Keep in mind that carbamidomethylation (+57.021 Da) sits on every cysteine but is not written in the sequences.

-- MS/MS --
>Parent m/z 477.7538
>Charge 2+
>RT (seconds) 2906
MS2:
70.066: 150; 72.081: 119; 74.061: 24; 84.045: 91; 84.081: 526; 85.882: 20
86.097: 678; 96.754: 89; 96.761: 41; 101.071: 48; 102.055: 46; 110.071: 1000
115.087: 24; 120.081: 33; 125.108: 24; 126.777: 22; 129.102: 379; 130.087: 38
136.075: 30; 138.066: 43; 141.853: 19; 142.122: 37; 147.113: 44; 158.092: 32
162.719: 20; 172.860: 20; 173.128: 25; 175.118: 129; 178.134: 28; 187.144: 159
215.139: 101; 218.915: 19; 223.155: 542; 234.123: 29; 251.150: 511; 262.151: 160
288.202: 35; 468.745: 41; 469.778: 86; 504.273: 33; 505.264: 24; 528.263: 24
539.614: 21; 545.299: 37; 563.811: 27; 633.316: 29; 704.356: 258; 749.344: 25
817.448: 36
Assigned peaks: 84.045: Imm-E-H2O | 86.097: Imm-L/I | 102.055: Imm-E | 110.071: Imm-H | 158.092: y_1-NH3 | 175.118: y_1 | 223.155: a_2 | 251.150: b_2 | 262.151: y_2 | 468.745: parent-H2O(2+) | 504.273: y_4 | 633.316: y_5 | 704.356: y_6 | 817.448: y_7
Sequence: HLAEIESR [99%]
Elemental formula: C40H67N13O14
Theoretical neutral mass: 953.4930 Da
Precursor mass error: +0.0 ppm
Bonds covered: 6 of 7
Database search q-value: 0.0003
Neutral mass: 953.493 Da
Residues whose order the peaks leave open: I5-E6

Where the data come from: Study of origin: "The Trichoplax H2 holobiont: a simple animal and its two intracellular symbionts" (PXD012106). The sample comes from Trichoplax sp. H2. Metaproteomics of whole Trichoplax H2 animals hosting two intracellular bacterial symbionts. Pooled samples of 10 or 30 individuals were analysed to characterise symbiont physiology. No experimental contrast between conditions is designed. Protease used: trypsin. Measured on Q Exactive (HCD).